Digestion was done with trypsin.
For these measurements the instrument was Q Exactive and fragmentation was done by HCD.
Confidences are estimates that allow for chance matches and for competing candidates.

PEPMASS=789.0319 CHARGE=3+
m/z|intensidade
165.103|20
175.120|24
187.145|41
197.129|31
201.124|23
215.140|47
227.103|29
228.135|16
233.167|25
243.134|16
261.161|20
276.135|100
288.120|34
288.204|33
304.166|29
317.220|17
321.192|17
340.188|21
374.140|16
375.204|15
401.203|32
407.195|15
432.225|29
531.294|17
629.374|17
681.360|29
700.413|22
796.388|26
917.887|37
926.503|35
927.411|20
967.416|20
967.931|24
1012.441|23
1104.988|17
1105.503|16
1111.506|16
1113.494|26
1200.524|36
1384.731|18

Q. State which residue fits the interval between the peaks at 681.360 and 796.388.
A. Taking the difference yields 115.028, in agreement with aspartate (D), residue mass 115.027.

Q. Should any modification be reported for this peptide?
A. Modified: yes (carbamylation on the N-terminus).

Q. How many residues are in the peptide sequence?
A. Peptide length = 19 residues.

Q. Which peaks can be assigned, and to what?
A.
  175.120 y1
  288.204 y2
  304.166 b2
  375.204 internal FQV
  432.225 b3
  531.294 b4
  681.360 y5
  796.388 y6
  917.887 y15++
  1104.988 y18++
  1113.494 y9
  1200.524 y10

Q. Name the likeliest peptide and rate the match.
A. [+43.0058]-IFQVFDEDKSGEMDTYELR, probable

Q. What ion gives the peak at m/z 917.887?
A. The peak at m/z 917.887 is the ion y15++, which here means the last 15 residues (FDEDKSGEMDTYELR), charge 2+.